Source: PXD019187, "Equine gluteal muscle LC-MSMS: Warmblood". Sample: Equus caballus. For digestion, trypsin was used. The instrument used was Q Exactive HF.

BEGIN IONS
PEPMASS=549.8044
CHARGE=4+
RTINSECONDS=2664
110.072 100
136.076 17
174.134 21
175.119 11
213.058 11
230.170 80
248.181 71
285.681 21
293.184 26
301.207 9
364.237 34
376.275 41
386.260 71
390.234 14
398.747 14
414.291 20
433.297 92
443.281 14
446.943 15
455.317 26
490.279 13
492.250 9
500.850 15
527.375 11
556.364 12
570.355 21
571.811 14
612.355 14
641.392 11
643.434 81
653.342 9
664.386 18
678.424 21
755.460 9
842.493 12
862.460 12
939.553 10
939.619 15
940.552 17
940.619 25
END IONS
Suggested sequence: [TMT6plex]-ALLNNSHYYHLAHGK[TMT6plex]
Conf.: secure, 99%
Modified residues: a TMT 6/10/11-plex tag on the N-terminus and a TMT 6/10/11-plex tag on K15
Formula: C95[13C]8H156N26[15N]2O25
Monoisotopic mass: 2195.2006 Da
Error: -5.5 ppm
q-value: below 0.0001
Protein's organism: Equus caballus
Neutral mass: 2195.188 Da
Order not shown by the fragments: H10-L11
Assignments: Imm-H at 110.07 | Imm-Y at 136.08 | intact tag at 230.17 | y3(2+) at 285.68 | b1 at 301.21 | y1 at 376.28 | b2 at 414.29 | y2 at 433.30 | b7(2+) at 490.28 | b3 at 527.38 | y3 at 570.36 | b8(2+) at 571.81 | y4 at 641.39 | b9(2+) at 653.34 | b5 at 755.46 | b6 at 842.49